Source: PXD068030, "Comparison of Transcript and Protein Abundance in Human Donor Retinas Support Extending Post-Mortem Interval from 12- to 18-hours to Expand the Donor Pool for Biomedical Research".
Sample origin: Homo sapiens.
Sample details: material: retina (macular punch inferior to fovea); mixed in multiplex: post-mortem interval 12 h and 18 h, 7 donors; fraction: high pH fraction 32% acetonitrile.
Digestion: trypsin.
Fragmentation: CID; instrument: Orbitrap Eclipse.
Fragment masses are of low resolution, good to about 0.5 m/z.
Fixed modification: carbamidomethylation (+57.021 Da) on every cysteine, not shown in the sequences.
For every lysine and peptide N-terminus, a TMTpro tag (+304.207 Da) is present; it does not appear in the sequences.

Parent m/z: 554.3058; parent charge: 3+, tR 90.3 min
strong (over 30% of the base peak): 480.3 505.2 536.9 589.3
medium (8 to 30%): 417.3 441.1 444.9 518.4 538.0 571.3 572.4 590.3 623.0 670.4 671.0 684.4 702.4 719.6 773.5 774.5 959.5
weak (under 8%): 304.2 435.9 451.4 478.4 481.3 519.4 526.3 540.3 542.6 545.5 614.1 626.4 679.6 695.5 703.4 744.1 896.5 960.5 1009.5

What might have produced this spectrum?
1. AYSFWLATIER (prob. 0.99)

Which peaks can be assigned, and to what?
304.2  y2
417.3  y3
435.9  y7-H2O++
444.9  y7++
480.3  b5++
518.4  y4 or y8++
536.9  b6++
571.3  y5-H2O
572.4  b7++
589.3  y5
590.3  y5 M+1
623.0  b8++
626.4  b3
670.4  b9-H2O++
679.6  b9++
684.4  y6-H2O
702.4  y6
703.4  y6 M+1
744.1  b10++
773.5  b4
774.5  b4 M+1
959.5  b5
960.5  b5 M+1

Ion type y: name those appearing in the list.
y2, y3, y5, y6 and y7.